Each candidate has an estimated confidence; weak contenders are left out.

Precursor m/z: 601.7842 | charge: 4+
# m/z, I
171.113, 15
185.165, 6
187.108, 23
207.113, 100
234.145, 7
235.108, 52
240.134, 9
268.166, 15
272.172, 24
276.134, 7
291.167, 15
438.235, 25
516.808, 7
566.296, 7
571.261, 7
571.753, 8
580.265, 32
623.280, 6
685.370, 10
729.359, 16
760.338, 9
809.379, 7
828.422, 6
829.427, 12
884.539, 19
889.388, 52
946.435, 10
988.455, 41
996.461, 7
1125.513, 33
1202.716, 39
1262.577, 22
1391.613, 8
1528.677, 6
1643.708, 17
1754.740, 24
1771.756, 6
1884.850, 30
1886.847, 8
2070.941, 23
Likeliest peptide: YAVSVLQDHEHHVC[Carbamidomethyl]YQFGSK, almost certain, 99%
Calculated monoisotopic mass: 2403.1066 Da | Share of listed intensity explained: 69% | Bonds covered: 16 of 19 | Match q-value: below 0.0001 | Protein: LLGL domain-containing protein (A0A5K4FD99) | Residues: 452-471 | Organism: Schistosoma mansoni | Neutral mass: 2403.108 Da | Stretches of unproven order: Y1-A2, S4-V5, S19-K20
Fragment assignments: 171.113 [int AV], 187.108 [int VS], 207.113 [a2], 234.145 [y2], 235.108 [b2], 276.134 [int QF], 291.167 [y3], 438.235 [y4], 566.296 [y5], 623.280 [y10-NH3++], 729.359 [y6], 889.388 [y7], 988.455 [y8], 1125.513 [y9], 1262.577 [y10], 1391.613 [y11], 1528.677 [y12], 1643.708 [y13], 1754.740 [y14-NH3], 1771.756 [y14], 1884.850 [y15], 2070.941 [y17]

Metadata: Sampled organism(s): Schistosoma mansoni. Conditions of this sample: material: esophageal fragment; time: adult, 45 days after mouse infection. Protease used: trypsin.